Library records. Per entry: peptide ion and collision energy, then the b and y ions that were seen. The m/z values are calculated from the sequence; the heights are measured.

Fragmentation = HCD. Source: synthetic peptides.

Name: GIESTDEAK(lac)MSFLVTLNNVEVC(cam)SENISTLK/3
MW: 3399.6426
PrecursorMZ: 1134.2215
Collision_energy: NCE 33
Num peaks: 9
147.113 50 y1
171.113 11 b2
260.197 8 y2
387.187 100 b4
488.235 32 b5
1003.458 10 b9
1051.509 10 y9
1126.044 64 b20++
1457.215 21 y25++

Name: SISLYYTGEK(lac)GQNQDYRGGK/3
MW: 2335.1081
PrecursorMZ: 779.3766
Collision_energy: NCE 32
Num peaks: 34
131.081 1 y3++
147.113 40 y1
201.123 100 b2
204.134 5 y2
261.156 15 y3
288.155 47 b3
290.664 1 y5++
401.239 9 b4
417.257 14 y4
580.320 34 y5
661.826 13 y11++
695.347 31 y6
700.341 1 b12++
726.347 10 y12++
727.366 2 b6
754.858 39 y13++
805.382 53 y14++
823.406 6 y7
828.414 1 b7
878.905 6 b15++
886.914 63 y15++
937.449 22 y8
960.437 5 b16++
968.445 74 y16++
1014.478 2 b9
1024.987 9 y17++
1065.507 2 y9
1068.503 50 y18++
1095.509 4 b19++
1122.529 44 y10
1271.615 1 b11
1322.645 11 y11
1508.709 7 y13
1609.756 2 y14

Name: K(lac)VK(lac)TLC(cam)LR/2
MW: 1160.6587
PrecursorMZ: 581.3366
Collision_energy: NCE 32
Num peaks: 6
175.119 100 y1
288.203 11 y2
300.192 65 b2
500.308 42 b3
601.356 5 b4
987.554 6 b7

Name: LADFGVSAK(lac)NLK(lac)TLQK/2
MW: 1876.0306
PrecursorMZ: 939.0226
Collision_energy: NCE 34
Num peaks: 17
147.113 28 y1
185.128 38 b2
275.171 28 y2
300.155 99 b3
388.255 27 y3
489.303 71 y4
504.245 21 b5
603.314 4 b6
689.419 54 y5
802.503 30 y6
916.546 38 y7
961.499 4 b9
1116.662 30 y8
1187.699 28 y9
1274.731 100 y10
1373.800 10 y11
1430.821 25 y12

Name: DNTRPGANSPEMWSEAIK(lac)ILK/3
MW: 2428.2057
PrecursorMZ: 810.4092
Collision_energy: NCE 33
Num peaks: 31
147.113 28 y1
230.077 7 b2
260.197 23 y2
331.125 3 b3
373.281 20 y3
413.694 2 b8++
457.210 7 b9++
487.226 43 b4
505.736 4 b10++
570.257 16 b11++
573.397 41 y4
635.778 8 b12++
641.300 3 b6
686.481 26 y5
712.337 13 b7
728.817 11 b13++
757.518 38 y6
758.908 4 y12++
772.333 6 b14++
826.380 28 b8
872.373 2 b16++
886.561 36 y7
913.412 58 b9
973.593 100 y8
1139.508 82 b11
1159.672 46 y9
1270.548 53 b12
1290.713 15 y10
1419.755 6 y11
1456.627 3 b13
1516.808 5 y12

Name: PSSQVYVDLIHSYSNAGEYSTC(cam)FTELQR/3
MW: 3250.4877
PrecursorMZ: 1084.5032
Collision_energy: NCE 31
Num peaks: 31
175.119 55 y1
185.092 60 b2
272.124 47 b3
303.178 44 y2
397.214 10 y6++
400.183 100 b4
416.262 56 y3
477.229 12 y7++
499.251 54 b5
545.304 6 y4
571.269 5 y9++
781.351 13 y13++
793.420 26 y6
963.420 9 y16++
974.458 10 b18++
1006.936 23 y17++
1054.499 59 y8
1075.466 52 y18++
1102.578 27 b10
1132.008 22 y19++
1141.531 61 y9
1295.598 31 y22++
1303.579 8 b23++
1354.103 13 b24++
1377.129 100 y23++
1426.663 19 y24++
1433.637 19 y11
1490.658 5 y12
1534.209 41 y26++
1576.764 20 b14
1762.770 27 y15

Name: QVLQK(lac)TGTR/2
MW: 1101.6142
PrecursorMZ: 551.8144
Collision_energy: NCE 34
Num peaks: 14
175.119 17 y1
228.134 14 b2
276.167 3 y2
333.188 15 y3
341.218 7 b3
381.709 3 y6++
414.235 1 b7++
434.236 36 y4
438.251 3 y7++
469.277 1 b4
634.352 47 y5
762.410 48 y6
875.495 100 y7
974.563 8 y8

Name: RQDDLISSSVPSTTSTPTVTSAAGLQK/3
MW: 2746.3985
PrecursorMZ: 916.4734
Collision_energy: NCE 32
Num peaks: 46
147.113 7 y1
275.171 8 y2
285.167 2 b2
294.179 1 y6++
314.656 6 b5++
371.198 2 b6++
388.255 3 y3
400.194 7 b3
414.714 12 b7++
445.277 6 y4
458.230 2 b8++
488.277 1 y10++
501.746 2 b9++
515.221 13 b4
516.314 16 y5
536.803 6 y11++
551.280 1 b10++
587.351 3 y6
599.807 2 b11++
628.305 13 b5
674.383 15 y7
693.847 1 b13++
741.389 39 b6
744.370 2 b14++
775.431 14 y8
787.886 7 b15++
823.933 16 y17++
828.421 11 b7
873.468 2 y18++
874.499 4 y9
915.453 17 b8
916.984 40 y19++
975.547 4 y10
1002.485 25 b9
1060.558 1 y22++
1072.600 100 y11
1101.553 83 b10
1173.647 9 y12
1174.613 1 y24++
1260.679 18 y13
1285.638 2 b12
1361.727 6 y14
1386.686 1 b13
1462.775 2 y15
1549.807 4 y16
1646.859 19 y17

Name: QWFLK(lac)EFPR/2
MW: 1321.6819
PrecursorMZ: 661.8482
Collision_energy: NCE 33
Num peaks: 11
175.119 44 y1
272.172 22 y2
315.145 10 b2
419.240 25 y3
431.245 4 y6++
462.214 3 b3
548.283 48 y4
748.399 67 y5
861.483 55 y6
1008.551 100 y7
1194.631 9 y8

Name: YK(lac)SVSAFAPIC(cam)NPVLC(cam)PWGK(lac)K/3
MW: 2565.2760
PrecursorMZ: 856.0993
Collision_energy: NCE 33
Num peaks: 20
147.113 20 y1
319.163 4 b5++
344.195 4 y5++
347.229 11 y2
364.187 30 b2
404.250 34 y3
428.216 8 b7++
451.219 15 b3
463.735 11 b8++
512.261 10 b9++
568.803 2 b10++
590.330 10 y4
635.834 2 y10++
687.382 100 y5
708.356 16 b6
855.425 9 b7
926.462 20 b8
965.489 21 y16++
1023.515 3 b9
1136.599 5 b10